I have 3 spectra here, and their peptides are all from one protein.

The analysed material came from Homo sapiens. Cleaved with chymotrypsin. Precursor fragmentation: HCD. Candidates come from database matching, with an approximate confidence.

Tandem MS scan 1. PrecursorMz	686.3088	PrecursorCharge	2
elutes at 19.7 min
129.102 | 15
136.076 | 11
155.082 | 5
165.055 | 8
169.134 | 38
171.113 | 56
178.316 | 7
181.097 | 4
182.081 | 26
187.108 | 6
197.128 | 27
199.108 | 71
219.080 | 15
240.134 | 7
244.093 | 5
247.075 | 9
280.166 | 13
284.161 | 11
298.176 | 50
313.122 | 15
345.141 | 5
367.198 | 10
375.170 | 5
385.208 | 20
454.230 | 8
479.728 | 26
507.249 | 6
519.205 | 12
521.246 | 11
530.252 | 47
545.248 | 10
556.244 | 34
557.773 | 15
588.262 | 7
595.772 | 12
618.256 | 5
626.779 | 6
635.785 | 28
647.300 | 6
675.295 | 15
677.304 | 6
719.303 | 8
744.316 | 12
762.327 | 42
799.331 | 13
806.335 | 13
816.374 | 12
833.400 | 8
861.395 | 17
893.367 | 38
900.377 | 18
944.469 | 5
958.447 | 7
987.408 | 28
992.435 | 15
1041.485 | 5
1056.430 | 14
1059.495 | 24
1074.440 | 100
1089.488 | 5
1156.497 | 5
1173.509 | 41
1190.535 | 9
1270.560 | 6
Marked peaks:
ion	m/z
Y immonium	136.08
int. PV-CO	169.13
a2	171.11
b2-H2O	181.10
y1	182.08
int. VS	187.11
int. PV	197.13
b2	199.11
int. DM-CO	219.08
int. NE	244.09
int. DM	247.08
b3-H2O	280.17
int. PVS	284.16
b3	298.18
y2	313.12
int. TNE	345.14
b4-H2O	367.20
int. KDM	375.17
b4	385.21
b5-H2O	454.23
b10-H2O++	521.25
b10++	530.25
y4	556.24
b11++	595.77
y11-H2O++	626.78
y11++	635.79
precursor-H2O++	677.30
y6	799.33
b8	816.37
y7	900.38
b9	944.47
y8	987.41
b10-H2O	1041.49
y9-H2O	1056.43
b10	1059.50
y9	1074.44
y10	1173.51
b11	1190.54
y11	1270.56
Rank 1: TPVSSTNEKDMY (0.99)

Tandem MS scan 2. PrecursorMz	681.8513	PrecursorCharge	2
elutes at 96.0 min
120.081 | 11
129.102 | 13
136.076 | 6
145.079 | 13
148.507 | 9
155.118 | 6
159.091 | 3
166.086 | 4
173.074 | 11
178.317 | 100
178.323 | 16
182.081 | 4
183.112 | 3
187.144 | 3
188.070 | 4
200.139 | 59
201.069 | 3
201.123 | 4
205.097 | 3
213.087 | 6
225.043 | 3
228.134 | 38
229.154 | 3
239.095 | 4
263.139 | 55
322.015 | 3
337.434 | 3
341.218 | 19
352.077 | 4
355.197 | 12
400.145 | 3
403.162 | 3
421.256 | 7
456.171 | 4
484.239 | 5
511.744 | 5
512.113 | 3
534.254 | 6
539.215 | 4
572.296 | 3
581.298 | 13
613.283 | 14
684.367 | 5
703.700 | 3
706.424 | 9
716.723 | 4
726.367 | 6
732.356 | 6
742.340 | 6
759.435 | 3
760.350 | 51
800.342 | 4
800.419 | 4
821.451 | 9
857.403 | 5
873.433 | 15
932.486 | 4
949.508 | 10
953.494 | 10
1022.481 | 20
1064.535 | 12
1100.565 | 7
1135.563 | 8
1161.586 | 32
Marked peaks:
ion	m/z
F immonium	120.08
y1	166.09
a2	200.14
b2	228.13
y2	263.14
b3	341.22
int. PEK	355.20
int. PEKE	484.24
y8++	511.74
int. KEEF	534.25
int. PEKEE	613.28
int. PEKEEF	760.35
b8	953.49
y8	1022.48
b9	1100.57
y9	1135.56
Rank 1: NILPEKEEFPF (0.98)

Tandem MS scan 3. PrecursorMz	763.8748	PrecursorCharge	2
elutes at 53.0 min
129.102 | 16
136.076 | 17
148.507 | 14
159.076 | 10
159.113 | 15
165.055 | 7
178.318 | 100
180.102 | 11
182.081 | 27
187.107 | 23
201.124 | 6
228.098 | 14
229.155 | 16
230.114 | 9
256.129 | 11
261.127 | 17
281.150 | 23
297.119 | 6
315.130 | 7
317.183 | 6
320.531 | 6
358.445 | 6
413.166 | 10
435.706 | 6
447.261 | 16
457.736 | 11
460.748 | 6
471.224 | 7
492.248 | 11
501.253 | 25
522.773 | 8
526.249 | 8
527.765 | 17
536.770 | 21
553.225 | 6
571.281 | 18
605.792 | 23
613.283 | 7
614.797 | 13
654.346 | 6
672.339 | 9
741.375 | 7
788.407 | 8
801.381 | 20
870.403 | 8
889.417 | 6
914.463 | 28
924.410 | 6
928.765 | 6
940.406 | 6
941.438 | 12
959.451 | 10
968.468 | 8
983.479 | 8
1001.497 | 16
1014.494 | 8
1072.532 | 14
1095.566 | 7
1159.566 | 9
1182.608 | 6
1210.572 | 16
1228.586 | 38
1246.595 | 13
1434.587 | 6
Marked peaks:
ion	m/z
Y immonium	136.08
int. SA	159.08
int. SV-CO	159.11
y1	182.08
int. SV	187.11
int. LS	201.12
b2	261.13
y2	281.15
int. PDAE	413.17
b8++	457.74
b9-H2O++	492.25
b9++	501.25
y5	526.25
b10-H2O++	527.77
b10++	536.77
b11-H2O++	571.28
y6	613.28
b12-H2O++	614.80
b6	672.34
b7	801.38
b8	914.46
b9-H2O	983.48
b9	1001.50
b10	1072.53
b11-CH4SO	1095.57
b11	1159.57
b12-CH4SO	1182.61
b12-H2O	1228.59
b12	1246.60
Rank 1: LM[+15.9949]KPDAELSASSVY (0.99)

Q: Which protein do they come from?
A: Alpha-2-macroglobulin (A2M, P01023).

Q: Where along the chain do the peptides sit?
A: LMKPDAELSASSVY (606-619), TPVSSTNEKDMY (656-667), NILPEKEEFPF (1331-1341).

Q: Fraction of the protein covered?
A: Coverage: 37 of 1474 residues, 3%.